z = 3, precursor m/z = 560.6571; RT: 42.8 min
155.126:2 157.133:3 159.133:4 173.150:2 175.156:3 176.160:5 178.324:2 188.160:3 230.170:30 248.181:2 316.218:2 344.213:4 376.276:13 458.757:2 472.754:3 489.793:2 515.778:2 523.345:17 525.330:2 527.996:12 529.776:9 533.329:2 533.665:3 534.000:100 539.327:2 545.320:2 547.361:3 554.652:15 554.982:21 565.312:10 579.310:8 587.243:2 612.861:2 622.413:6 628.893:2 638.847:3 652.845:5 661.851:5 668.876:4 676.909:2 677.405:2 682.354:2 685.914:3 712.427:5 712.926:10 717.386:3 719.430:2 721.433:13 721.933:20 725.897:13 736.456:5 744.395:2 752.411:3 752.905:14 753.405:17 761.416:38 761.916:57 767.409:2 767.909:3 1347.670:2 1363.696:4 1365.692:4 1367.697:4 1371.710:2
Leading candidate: (+229.16)-NY(+79.97)K(+229.16)NVFK(+229.16)
Chance of being right: 0.99
Mods: a TMT 6/10/11-plex tag on the N-terminus, phosphorylation on Y2, a TMT 6/10/11-plex tag on K3 and a TMT 6/10/11-plex tag on K7 | Chemical formula: C67[13C]12H126N14[15N]3O20P | Intensity explained: 29% | Backbone bonds with an ion: 6 of 6 | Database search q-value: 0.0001 | From protein: Calsequestrin-1 (Casq1, O09165) | Species: Mus musculus | Precursor neutral mass: 1678.949 Da | Order not fixed by the main ion series: none
Ion assignments: 230.170 tag ion, 316.218 a(1), 344.213 b(1), 376.276 y(1), 472.754 b(3)++, 523.345 y(2), 527.996 precursor-H3PO4+++, 529.776 b(4)++, 547.361 y(5)++, 554.652 precursor-H2O+++, 554.982 precursor-NH3+++, 579.310 b(5)++, 587.243 b(2), 622.413 y(3), 652.845 b(6)++, 668.876 y(6)++, 719.430 y(4)-NH3, 736.456 y(4)

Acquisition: The sample comes from Mus musculus. Tissue proteins extracted, trypsin digested, TMT 10-plex labeled and pooled; acetyl-lysine immunoaffinity enrichment, then TiO2 phosphopeptide enrichment of flow-through; 2D nanoLC-MS/MS on Dionex UltiMate 3000 with Orbitrap Fusion Lumos, MS2 quantification. Proteins were cut into peptides with trypsin. Instrument used: Orbitrap Fusion Lumos.